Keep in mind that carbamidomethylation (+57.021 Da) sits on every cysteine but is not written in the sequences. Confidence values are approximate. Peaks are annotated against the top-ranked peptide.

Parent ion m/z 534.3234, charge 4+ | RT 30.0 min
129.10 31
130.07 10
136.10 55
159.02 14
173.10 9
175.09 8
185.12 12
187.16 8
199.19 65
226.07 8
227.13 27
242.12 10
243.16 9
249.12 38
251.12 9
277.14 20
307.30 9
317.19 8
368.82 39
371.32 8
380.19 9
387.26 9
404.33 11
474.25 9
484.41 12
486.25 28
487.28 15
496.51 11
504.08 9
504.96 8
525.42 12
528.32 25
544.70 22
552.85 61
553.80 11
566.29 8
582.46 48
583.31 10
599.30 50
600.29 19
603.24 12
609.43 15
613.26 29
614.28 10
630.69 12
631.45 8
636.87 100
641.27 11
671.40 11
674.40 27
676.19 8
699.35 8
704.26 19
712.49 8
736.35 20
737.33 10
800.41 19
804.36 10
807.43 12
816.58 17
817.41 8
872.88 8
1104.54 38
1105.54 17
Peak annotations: y17(3+) 636.87 | a2 199.19 | y10(2+) 552.85 | immonium Y 136.10 | y5 599.30 | y16(3+) 582.46 | y6(2+) or y10(3+) 368.82 | y10 1104.54 | y4 486.25 | b2 227.13 | y6 736.35 | y5 isotope 600.29 | y15(2+) 816.58 | y10 isotope 1105.54 | y11(2+) 609.43 | y7 807.43 | y7(2+) 404.33 | y6 isotope 737.33 | y9(2+) 504.08 | y3 387.26 | y1 175.09 | y16(2+) 872.88
Peptide matches:
1) ILYLGDNKIPSLAHLVVLR, 99%
Theoretical neutral mass: 2133.2674 Da; Mass error: -1.4 ppm; Share of listed intensity explained: 55%; Cleavages seen: 12 of 18; Protein match: Nuclear RNA export factor 1 (sbr, Q9U1H9); Protein's organism: Drosophila melanogaster; Measured neutral mass: 2133.264 Da; Stretches of unproven order: G5-K8, S11-L12, V17-L18

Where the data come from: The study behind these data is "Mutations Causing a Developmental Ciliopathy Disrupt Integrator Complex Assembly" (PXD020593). Organisms in this study: Drosophila melanogaster and Homo sapiens. Recorded for this sample: strain: S2. Protein digestion was performed with trypsin. MS/MS acquired on Orbitrap Fusion. Low-resolution MS/MS; allow 0.5 m/z on fragment masses.